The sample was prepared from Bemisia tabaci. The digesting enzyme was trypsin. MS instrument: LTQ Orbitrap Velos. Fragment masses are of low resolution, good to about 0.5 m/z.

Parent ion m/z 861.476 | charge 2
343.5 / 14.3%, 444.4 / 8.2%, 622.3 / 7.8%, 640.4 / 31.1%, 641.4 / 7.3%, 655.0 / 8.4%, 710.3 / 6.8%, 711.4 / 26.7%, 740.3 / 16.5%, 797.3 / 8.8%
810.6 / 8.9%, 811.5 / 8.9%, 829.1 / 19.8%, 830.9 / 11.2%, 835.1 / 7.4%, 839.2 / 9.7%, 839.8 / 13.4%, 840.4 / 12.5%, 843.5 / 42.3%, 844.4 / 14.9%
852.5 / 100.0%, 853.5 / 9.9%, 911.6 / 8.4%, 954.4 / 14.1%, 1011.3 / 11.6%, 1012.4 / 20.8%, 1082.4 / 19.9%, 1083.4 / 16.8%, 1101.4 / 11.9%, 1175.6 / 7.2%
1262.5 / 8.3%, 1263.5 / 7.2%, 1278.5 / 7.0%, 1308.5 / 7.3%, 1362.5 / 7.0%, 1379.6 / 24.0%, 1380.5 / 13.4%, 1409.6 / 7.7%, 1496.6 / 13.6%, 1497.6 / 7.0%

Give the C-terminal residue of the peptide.
The residue is lysine (K).

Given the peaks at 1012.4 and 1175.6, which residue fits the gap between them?
The separation is 163.2, consistent with tyrosine (Y) at residue mass 163.1.

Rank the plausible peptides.
KPSFSYTTVAPVTPVK
Assignment confidence: 99%

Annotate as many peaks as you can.
- 444.4: y4
- 622.3: y6-H2O
- 640.4: y6
- 641.4: y6 isotope
- 710.3: b6
- 711.4: y7
- 797.3: y15++
- 810.6: y8
- 852.5: prec-H2O++
- 911.6: y9
- 1011.3: b9
- 1012.4: y10
- 1082.4: b10
- 1083.4: b10 isotope
- 1175.6: y11
- 1262.5: y12
- 1263.5: y12 isotope
- 1278.5: b12
- 1362.5: b13-NH3
- 1379.6: b13
- 1380.5: b13 isotope
- 1409.6: y13
- 1496.6: y14
- 1497.6: y14 isotope